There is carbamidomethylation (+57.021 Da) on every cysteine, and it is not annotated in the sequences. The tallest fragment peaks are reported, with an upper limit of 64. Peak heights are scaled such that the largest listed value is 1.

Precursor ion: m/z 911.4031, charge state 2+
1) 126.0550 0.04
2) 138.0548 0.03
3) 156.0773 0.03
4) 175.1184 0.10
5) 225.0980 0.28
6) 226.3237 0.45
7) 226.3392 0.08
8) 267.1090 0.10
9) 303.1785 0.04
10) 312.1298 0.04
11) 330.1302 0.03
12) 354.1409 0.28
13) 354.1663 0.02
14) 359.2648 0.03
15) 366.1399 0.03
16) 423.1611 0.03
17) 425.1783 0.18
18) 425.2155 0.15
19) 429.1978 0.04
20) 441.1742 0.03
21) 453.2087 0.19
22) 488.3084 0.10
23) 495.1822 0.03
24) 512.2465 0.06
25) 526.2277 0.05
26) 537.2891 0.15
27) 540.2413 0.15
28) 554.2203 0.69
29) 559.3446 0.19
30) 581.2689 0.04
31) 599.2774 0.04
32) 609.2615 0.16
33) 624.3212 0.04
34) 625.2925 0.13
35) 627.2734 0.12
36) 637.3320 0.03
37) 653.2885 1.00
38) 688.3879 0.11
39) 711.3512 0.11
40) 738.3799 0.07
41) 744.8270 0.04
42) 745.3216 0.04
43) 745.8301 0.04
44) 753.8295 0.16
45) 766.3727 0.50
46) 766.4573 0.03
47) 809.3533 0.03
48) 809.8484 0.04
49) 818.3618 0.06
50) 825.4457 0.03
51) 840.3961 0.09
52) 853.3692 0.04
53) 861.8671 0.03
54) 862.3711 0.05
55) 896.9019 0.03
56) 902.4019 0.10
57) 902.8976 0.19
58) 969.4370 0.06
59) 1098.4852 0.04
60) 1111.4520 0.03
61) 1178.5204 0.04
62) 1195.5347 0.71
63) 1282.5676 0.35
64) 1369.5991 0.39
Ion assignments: 175.1184: y1 | 225.0980: int. HS | 267.1090: int. EH | 303.1785: y2 | 312.1298: int. HSS | 354.1409: int. SEH | 425.2155: a4 | 441.1742: int. SEHS | 453.2087: b4 | 512.2465: a5 | 537.2891: y4 | 540.2413: b5 | 599.2774: a6 | 609.2615: b6-H2O | 624.3212: y5 | 627.2734: b6 | 711.3512: y6 | 744.8270: y13-H2O++ | 745.3216: y13-NH3++ | 745.8301: y13-NH3++ isotope | 753.8295: y13++ | 809.3533: y14-H2O++ | 809.8484: y14-H2O++ isotope | 840.3961: y7 | 853.3692: b8 | 861.8671: y15++ | 862.3711: y15++ isotope | 902.4019: precursor-H2O++ | 902.8976: precursor-NH3++ | 969.4370: y8 | 1098.4852: y9 | 1111.4520: b10 | 1195.5347: y10 | 1282.5676: y11 | 1369.5991: y12
Sequence: VSEHSSPEEESSPHQR
Probability: 99%
Chemical formula: C73H112N24O31; Error: -0.5 ppm; Intensity explained: 52%; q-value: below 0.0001; Species: Rattus norvegicus; Measured neutral mass: 1820.792 Da; Stretches of unproven order: S2-E3, P13-H14

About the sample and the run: Species of origin: Rattus norvegicus. Recorded for this sample: strain: Brown Norway; material: visual cortex; treatment: orchiectomy. Protease for the digest: trypsin. The instrument used was Orbitrap Exploris 480.